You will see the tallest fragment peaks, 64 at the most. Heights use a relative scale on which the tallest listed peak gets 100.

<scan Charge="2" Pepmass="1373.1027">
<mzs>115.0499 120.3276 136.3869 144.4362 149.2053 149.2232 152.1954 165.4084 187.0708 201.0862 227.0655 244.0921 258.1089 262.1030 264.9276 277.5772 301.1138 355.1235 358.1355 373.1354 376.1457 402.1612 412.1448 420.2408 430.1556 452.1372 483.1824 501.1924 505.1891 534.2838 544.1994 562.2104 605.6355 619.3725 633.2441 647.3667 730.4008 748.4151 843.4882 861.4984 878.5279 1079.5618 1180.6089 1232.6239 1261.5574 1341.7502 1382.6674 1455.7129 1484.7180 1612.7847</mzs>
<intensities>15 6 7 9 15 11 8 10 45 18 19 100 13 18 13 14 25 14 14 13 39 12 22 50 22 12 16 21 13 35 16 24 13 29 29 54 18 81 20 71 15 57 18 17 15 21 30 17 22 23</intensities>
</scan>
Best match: [TMTpro]-DNLTLW[Dioxidation]TSDTQGDEAEAGEGGEN
Confidence: probable
Modified residues: a TMTpro tag on the N-terminus and dioxidation on W6
Formula: C105[13C]7H170N28[15N]2O50
Monoisotopic mass: 2744.1858 Da
Precursor mass error: +1.9 ppm
Intensity explained: 72%
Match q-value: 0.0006
Protein: 14-3-3 protein zeta/delta (Ywhaz, P63101)
Protein positions: 223-245
Protein's organism: Mus musculus
Annotation:
  262.1030 y2
  376.1457 y4
  505.1891 y5
  562.2104 y6
  633.2441 y7
  420.2408 b1
  534.2838 b2
  647.3667 b3
  748.4151 b4
  861.4984 b5
  1079.5618 b6
  1180.6089 b7
  1382.6674 b9
  115.0499 y1-H2O
  244.0921 y2-H2O
  301.1138 y3-H2O
  358.1355 y4-H2O
  544.1994 y6-H2O
  730.4008 b4-H2O
  843.4882 b5-H2O
  619.3725 a3
  187.0708 internal GE
  201.0862 internal EA
  258.1089 internal EAG
  373.1354 internal GDEA
  402.1612 internal DTQG
  430.1556 internal QGDE

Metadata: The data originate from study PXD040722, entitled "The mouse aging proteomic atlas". Sample origin: Mus musculus. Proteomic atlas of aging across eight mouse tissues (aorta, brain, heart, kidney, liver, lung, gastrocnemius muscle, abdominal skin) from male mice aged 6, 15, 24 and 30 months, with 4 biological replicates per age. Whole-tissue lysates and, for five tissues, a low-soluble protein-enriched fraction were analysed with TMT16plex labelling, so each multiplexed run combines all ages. Conditions of this sample: strain: C57BL/6J; genotype: wild type; mixed in run: ages 6, 15, 24 and 30 months. Digestion: trypsin. The instrument used was Orbitrap Fusion Lumos.